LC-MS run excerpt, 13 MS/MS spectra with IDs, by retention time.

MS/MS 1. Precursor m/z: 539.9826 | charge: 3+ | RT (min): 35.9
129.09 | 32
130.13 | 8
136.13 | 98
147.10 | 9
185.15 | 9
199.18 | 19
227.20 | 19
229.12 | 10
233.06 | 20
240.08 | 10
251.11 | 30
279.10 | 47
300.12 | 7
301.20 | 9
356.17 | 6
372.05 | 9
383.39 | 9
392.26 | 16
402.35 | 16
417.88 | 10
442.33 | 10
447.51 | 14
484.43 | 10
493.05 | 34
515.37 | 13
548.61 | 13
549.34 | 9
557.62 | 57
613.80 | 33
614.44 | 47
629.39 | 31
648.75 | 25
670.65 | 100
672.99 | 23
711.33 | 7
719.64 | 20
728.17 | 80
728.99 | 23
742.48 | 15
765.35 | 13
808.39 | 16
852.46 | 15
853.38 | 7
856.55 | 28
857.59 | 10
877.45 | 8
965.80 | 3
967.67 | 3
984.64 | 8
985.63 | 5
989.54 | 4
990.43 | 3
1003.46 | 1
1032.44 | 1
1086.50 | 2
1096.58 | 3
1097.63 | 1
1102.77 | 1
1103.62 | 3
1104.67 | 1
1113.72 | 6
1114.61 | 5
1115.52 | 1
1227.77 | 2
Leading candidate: YDLLEKNINIVRK, 99%
Precursor error: +0.6 ppm; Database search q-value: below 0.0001; Organism: Mus musculus; Measured neutral mass: 1616.926 Da
Explained peaks:
147.10: y1
402.35: y3
515.37: y4
629.39: y5
742.48: y6
856.55: y7
984.64: y8
493.05: y8++
1113.72: y9
557.62: y9++
613.80: y10++
670.65: y11++
447.51: y11+++
728.17: y12++
279.10: b2
392.26: b3
989.54: b8
1103.62: b9
129.09: y1-H2O
967.67: y8-NH3
1096.58: y9-NH3
251.11: a2
372.05: y6++ or y9+++
136.13: immonium Y
857.59: y7 iso1
985.63: y8 iso1
990.43: b8 iso1
1097.63: y9-NH3 iso1
1104.67: b9 iso1
1114.61: y9 iso1

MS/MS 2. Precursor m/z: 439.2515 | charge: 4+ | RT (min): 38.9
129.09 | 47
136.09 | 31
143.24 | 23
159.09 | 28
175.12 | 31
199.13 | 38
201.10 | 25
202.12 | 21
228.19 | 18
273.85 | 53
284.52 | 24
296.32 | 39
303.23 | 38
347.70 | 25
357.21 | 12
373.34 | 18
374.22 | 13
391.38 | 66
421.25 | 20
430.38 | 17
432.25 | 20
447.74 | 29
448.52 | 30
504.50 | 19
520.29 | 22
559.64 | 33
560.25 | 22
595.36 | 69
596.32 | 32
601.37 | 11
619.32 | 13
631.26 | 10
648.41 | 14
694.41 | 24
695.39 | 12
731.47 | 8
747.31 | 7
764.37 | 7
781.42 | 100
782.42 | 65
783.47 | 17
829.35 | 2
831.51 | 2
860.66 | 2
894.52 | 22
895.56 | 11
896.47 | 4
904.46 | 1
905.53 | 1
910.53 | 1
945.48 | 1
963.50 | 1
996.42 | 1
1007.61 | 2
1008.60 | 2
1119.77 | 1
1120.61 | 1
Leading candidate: VKEYVQLISVYEKR, 99%
Precursor error: -0.3 ppm; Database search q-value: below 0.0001; Organism: Mus musculus; Measured neutral mass: 1752.977 Da
Explained peaks:
175.12: y1
303.23: y2
432.25: y3
595.36: y4
694.41: y5
347.70: y5++
781.42: y6
391.38: y6++
894.52: y7
447.74: y7++
1007.61: y8
504.50: y8++
228.19: b2
357.21: b3
520.29: b4
619.32: b5
747.31: b6
764.37: y6-NH3
601.37: b5-H2O
136.09: immonium Y
596.32: y4 iso1
695.39: y5 iso1
782.42: y6 iso1
895.56: y7 iso1
1008.60: y8 iso1

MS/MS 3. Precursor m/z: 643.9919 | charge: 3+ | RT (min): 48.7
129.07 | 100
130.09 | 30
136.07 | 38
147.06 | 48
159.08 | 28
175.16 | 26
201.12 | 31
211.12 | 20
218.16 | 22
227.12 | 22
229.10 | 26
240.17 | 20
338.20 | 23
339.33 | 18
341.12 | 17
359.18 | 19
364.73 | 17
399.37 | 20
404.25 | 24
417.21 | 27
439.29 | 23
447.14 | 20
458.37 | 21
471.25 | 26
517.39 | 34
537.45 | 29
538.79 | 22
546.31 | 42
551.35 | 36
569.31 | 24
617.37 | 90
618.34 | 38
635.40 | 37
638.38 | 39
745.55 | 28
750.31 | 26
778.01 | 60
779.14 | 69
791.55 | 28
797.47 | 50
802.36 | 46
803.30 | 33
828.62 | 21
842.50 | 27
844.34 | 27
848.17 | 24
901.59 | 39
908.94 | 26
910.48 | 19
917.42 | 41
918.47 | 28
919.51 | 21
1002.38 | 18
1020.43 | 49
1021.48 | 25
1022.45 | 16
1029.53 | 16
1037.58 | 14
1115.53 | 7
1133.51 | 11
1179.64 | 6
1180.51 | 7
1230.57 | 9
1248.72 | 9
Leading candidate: EKTPLIDLCDGQAEQAAK, 90%
Organism: Mus musculus; Measured neutral mass: 1928.954 Da
Explained peaks:
147.06: y1
218.16: y2
417.21: y4
546.31: y5
617.37: y6
802.36: y8
917.42: y9
1020.43: y10
1133.51: y11
359.18: b3
229.10: b4++
569.31: b5
797.47: b7
399.37: b7++
910.48: b8
129.07: y1-H2O
1115.53: y11-H2O
1230.57: y12-H2O
240.17: b2-H2O
439.29: b4-NH3
551.35: b5-H2O
638.38: p-H2O+++
618.34: y6 iso1
918.47: y9 iso1
1021.48: y10 iso1

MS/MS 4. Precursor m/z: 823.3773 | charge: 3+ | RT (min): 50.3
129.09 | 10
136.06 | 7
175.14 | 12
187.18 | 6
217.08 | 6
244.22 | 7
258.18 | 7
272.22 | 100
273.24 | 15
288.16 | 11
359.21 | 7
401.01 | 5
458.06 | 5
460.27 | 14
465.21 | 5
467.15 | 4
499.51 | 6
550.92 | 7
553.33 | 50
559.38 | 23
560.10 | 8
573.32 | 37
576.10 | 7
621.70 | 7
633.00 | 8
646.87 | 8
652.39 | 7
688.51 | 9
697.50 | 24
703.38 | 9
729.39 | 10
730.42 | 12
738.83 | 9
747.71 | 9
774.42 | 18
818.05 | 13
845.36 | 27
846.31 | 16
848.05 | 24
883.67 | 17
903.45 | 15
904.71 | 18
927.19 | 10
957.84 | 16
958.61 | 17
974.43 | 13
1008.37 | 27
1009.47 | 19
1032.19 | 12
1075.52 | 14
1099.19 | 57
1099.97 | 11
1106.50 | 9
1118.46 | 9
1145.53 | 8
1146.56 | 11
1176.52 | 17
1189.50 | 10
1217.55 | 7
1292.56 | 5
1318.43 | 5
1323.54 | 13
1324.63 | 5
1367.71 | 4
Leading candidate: DLDRVMDYHFTTAEASTQDPR, 99%
Precursor error: +1.1 ppm; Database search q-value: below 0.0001; Organism: Mus musculus; Measured neutral mass: 2467.110 Da
Explained peaks:
175.14: y1
272.22: y2
258.18: y4++
703.38: y6
774.42: y7
903.45: y8
974.43: y9
1075.52: y10
1176.52: y11
1323.54: y12
730.42: b6
845.36: b7
1008.37: b8
1145.53: b9
573.32: b9++
1292.56: b10
646.87: b10++
697.50: b11++
465.21: b11+++
848.05: b14++
883.67: b15++
927.19: b16++
1099.19: b19++
688.51: b11-H2O++
738.83: b12-H2O++
747.71: b12++ or y19+++
136.06: immonium Y
846.31: b7 iso1
1009.47: b8 iso1
1324.63: y12 iso1

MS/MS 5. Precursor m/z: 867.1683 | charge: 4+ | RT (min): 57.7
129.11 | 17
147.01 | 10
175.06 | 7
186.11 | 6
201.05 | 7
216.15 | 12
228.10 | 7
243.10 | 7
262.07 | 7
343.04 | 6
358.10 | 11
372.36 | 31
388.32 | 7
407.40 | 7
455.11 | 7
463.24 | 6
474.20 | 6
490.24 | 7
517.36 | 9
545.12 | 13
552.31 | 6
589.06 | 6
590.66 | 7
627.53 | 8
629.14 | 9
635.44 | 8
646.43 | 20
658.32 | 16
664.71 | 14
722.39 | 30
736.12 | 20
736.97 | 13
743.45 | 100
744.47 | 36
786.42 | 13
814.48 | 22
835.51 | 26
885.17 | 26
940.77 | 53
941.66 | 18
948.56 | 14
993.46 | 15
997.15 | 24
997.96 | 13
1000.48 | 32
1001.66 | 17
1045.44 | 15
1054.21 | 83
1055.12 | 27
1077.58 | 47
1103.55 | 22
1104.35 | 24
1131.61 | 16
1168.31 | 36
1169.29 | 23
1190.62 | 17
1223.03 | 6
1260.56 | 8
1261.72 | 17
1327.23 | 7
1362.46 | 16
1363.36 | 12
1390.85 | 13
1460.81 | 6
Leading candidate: KNHEEEMNALRGQVGGEINVEMDAAPGVDLSR, 90%
Precursor error: +0.8 ppm; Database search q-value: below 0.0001; Measured neutral mass: 3464.644 Da
Explained peaks:
175.06: y1
262.07: y2
490.24: y4
646.43: y6
743.45: y7
372.36: y7++
814.48: y8
1000.48: y10
1131.61: y11
1260.56: y12
243.10: b2
940.77: b17++
997.15: b18++
1054.21: b19++
1103.55: b20++
736.12: b20+++
1168.31: b21++
885.17: b24+++
1362.46: b25++
744.47: y7 iso1
1001.66: y10 iso1

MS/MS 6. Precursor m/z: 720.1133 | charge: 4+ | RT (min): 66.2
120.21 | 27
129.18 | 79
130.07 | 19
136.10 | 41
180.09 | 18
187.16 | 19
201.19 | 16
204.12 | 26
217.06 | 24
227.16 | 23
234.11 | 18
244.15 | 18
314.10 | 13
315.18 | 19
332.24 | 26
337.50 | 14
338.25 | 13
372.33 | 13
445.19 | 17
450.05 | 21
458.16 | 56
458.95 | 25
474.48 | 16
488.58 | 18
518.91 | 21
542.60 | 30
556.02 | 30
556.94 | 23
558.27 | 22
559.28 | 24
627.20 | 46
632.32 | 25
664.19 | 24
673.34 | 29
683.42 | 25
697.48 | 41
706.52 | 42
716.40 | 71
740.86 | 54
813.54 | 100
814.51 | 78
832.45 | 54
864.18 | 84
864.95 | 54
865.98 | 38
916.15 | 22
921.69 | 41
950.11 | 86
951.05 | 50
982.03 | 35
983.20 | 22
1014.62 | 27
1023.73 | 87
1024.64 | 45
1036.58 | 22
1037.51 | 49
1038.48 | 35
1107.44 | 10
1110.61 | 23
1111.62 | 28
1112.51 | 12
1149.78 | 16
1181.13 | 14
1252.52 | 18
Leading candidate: KFIQDSIFGLCPHMTEDNKDLIQGK, 90%
Organism: Mus musculus; Measured neutral mass: 2876.424 Da
Explained peaks:
204.12: y2
332.24: y3
445.19: y4
558.27: y5
673.34: y6
337.50: y6++
813.54: y14++
542.60: y14+++
921.69: y16++
950.11: y17++
1023.73: y18++
1181.13: y21++
632.32: b5
832.45: b7
1036.58: b9
518.91: b9++
1149.78: b10
1252.52: b11
627.20: b11++
982.03: b17++
129.18: y1-H2O
187.16: y2-NH3
314.10: y3-H2O
315.18: y3-NH3
1014.62: y18-H2O++
120.21: immonium F

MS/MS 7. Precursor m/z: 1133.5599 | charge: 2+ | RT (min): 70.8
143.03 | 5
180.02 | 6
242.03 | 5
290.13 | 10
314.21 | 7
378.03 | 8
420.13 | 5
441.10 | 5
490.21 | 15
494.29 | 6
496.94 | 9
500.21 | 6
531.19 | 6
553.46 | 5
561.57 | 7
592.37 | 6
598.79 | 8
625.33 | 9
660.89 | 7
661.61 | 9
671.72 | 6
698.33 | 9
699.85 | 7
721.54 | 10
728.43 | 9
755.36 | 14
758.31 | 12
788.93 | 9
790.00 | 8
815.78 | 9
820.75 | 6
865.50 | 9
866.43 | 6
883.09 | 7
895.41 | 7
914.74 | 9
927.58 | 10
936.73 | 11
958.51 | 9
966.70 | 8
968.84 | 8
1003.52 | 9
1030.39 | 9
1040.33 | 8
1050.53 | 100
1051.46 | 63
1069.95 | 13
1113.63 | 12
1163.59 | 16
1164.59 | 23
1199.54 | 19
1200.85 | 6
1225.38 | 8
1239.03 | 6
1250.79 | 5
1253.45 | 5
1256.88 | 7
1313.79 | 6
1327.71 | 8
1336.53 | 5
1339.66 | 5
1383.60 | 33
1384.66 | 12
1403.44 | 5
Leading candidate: GTGLGQQLQGYIPSNYVAEDR, 90%
Precursor error: +1.2 ppm; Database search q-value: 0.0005; Measured neutral mass: 2265.105 Da
Explained peaks:
290.13: y2
490.21: y4
1050.53: y9
1163.59: y10
1383.60: y12
755.36: b8
1313.79: b13
625.33: b7-NH3
865.50: b9-H2O
1199.54: b12-NH3
1051.46: y9 iso1
1384.66: y12 iso1

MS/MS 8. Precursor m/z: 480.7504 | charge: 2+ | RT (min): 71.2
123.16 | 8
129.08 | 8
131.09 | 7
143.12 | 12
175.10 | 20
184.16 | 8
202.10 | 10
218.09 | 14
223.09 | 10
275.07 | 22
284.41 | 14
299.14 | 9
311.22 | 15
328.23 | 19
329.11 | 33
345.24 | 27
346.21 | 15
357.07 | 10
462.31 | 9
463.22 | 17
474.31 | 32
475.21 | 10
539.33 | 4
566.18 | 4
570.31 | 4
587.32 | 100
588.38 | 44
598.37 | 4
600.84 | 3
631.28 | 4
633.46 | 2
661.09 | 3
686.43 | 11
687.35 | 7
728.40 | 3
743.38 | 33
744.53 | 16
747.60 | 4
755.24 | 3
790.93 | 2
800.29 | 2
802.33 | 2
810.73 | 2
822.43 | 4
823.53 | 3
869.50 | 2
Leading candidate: CNGVLEGIR, 90%
Measured neutral mass: 959.486 Da
Explained peaks:
175.10: y1
345.24: y3
474.31: y4
587.32: y5
686.43: y6
743.38: y7
218.09: b2
275.07: b3
328.23: y3-NH3
570.31: y5-NH3
357.07: b4-NH3
598.37: b6-H2O
475.21: y4 iso1
588.38: y5 iso1
744.53: y7 iso1

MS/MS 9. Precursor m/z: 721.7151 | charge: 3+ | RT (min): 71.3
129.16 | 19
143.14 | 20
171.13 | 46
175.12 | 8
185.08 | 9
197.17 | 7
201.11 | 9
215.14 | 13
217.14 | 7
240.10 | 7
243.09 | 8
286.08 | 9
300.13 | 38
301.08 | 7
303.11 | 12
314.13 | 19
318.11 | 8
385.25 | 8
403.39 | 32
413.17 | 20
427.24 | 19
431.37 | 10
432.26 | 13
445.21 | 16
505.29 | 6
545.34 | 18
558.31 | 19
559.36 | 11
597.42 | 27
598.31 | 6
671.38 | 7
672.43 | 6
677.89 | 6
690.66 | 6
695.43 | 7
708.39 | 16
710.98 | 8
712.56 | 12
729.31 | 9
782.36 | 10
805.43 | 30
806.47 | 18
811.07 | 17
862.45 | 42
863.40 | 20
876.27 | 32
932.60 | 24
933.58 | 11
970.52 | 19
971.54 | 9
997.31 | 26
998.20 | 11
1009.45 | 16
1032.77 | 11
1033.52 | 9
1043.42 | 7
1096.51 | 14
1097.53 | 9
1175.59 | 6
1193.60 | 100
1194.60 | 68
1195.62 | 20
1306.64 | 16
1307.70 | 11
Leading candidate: VAELMGQKLPSFGPYLEQR, 99%
Precursor error: +1.9 ppm; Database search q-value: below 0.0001; Organism: Mus musculus; Measured neutral mass: 2162.123 Da
Explained peaks:
175.12: y1
303.11: y2
432.26: y3
545.34: y4
708.39: y5
805.43: y6
403.39: y6++
862.45: y7
1009.45: y8
505.29: y8++
1096.51: y9
1193.60: y10
597.42: y10++
1306.64: y11
782.36: y13++
876.27: y15++
932.60: y16++
997.31: y17++
1032.77: y18++
171.13: b2
300.13: b3
413.17: b4
729.31: b7
970.52: b9
286.08: y2-NH3
1175.59: y10-H2O
143.14: a2
385.25: a4
806.47: y6 iso1
863.40: y7 iso1
971.54: b9 iso1
1097.53: y9 iso1
1194.60: y10 iso1
1307.70: y11 iso1

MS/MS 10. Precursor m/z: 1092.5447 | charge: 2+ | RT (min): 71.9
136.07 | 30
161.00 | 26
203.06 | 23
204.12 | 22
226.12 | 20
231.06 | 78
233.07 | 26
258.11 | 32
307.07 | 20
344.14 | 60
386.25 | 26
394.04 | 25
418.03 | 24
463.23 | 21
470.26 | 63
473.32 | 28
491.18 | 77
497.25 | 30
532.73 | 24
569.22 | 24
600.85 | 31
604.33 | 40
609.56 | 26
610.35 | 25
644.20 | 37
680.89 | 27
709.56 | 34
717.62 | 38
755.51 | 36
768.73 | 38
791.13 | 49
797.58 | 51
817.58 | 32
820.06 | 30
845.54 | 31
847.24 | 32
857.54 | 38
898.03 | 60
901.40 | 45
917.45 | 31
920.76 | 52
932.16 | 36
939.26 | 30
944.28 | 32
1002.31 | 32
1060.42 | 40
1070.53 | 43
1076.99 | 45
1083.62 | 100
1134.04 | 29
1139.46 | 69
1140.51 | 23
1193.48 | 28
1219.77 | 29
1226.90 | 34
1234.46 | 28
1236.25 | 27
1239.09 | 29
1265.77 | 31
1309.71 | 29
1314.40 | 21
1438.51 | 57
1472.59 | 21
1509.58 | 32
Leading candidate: TELFIAAEGIHTGQFVYCGK, 90%
Measured neutral mass: 2183.075 Da
Explained peaks:
204.12: y2
307.07: y3
470.26: y4
569.22: y5
901.40: y8
1002.31: y9
1139.46: y10
1309.71: y12
1438.51: y13
1509.58: y14
755.51: y14++
791.13: y15++
231.06: b2
344.14: b3
491.18: b4
604.33: b5
473.32: b4-H2O
203.06: a2
463.23: a4
1083.62: p-H2O++
136.07: immonium Y
1140.51: y10 iso1

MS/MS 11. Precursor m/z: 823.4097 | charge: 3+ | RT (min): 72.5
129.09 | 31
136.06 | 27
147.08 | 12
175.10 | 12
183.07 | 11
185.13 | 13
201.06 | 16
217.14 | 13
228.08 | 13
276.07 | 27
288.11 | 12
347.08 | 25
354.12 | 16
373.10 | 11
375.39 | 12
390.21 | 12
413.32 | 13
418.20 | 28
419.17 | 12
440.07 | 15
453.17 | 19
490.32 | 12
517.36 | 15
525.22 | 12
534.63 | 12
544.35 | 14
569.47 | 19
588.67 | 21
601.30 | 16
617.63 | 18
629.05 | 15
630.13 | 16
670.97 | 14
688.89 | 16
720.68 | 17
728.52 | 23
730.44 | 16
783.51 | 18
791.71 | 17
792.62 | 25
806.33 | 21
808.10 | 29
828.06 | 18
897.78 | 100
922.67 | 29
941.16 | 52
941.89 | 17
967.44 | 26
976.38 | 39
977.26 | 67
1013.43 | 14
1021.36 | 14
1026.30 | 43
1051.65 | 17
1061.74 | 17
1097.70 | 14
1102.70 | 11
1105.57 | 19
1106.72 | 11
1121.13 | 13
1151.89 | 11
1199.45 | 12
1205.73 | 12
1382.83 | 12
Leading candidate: AGM[+15.9949]AAVASPISNCDLESFAQTLKK, 90%
Organism: Mus musculus; Measured neutral mass: 2467.207 Da
Explained peaks:
147.08: y1
617.63: y5
922.67: y8
1051.65: y9
1382.83: y12
792.62: y14++
897.78: y16++
941.16: y17++
976.38: y18++
1026.30: y19++
1061.74: y20++
1199.45: y23++
129.09: b2
276.07: b3
347.08: b4
418.20: b5
517.36: b6
390.21: a5

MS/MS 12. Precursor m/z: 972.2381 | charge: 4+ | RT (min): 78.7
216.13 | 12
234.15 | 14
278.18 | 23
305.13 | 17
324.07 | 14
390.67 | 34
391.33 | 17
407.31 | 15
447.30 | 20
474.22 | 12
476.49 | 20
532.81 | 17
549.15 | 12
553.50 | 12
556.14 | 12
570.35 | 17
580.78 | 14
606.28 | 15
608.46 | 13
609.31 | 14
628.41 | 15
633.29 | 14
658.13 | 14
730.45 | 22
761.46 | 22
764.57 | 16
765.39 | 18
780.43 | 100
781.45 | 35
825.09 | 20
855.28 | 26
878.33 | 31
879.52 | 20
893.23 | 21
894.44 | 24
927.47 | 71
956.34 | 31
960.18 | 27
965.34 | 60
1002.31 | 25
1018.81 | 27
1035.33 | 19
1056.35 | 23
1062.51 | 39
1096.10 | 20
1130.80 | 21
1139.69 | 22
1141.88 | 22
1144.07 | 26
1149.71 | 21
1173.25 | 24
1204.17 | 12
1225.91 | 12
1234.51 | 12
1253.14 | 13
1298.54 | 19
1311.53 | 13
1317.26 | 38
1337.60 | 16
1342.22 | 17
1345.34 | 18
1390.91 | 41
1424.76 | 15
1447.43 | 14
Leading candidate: SVHDNHFCAVNPHFIAVVTECAGGGAFLVIPLHQTGK, 90%
Organism: Mus musculus; Measured neutral mass: 3884.923 Da
Explained peaks:
305.13: y3
570.35: y5
780.43: y7
390.67: y7++
447.30: y8++
324.07: b3
855.28: b25+++
1317.26: b26++
1390.91: b27++
781.45: y7 iso1

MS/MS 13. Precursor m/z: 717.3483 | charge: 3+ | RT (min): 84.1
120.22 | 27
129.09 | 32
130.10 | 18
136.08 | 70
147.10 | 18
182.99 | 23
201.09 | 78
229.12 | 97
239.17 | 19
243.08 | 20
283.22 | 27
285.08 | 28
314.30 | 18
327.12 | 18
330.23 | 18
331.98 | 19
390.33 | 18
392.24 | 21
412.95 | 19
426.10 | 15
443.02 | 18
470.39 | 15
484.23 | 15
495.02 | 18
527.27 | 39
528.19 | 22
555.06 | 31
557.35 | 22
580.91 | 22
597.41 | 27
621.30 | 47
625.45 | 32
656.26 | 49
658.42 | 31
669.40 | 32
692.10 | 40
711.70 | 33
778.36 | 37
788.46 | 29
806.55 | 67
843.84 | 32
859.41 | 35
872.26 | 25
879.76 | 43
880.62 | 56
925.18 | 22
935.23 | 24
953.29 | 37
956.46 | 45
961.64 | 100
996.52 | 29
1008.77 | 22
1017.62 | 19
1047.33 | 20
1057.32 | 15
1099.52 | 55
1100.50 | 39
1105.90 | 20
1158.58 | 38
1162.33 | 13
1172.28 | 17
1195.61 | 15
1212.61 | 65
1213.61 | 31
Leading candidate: VEYFDNGIICNLIEHSQR, 90%
Organism: Mus musculus; Measured neutral mass: 2149.023 Da
Explained peaks:
390.33: y3
527.27: y4
656.26: y5
996.52: y8
1099.52: y9
1212.61: y10
692.10: y12++
806.55: y14++
879.76: y15++
961.64: y16++
229.12: b2
392.24: b3
285.08: y2-H2O
1195.61: y10-NH3
201.09: a2
711.70: p-H2O+++
120.22: immonium F
136.08: immonium Y
1100.50: y9 iso1
1213.61: y10 iso1

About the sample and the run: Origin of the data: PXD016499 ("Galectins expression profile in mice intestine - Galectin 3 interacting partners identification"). Taxonomy: Mus musculus. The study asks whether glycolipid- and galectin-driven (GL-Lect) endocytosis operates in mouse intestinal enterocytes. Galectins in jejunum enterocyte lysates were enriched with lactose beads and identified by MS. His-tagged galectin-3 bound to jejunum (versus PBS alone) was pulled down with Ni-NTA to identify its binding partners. Sample details: strain: C57BL/6; material: jejunum enterocytes. Digestion was done with trypsin. Peptide fragmentation: HCD. Low-resolution MS/MS; allow 0.5 m/z on fragment masses.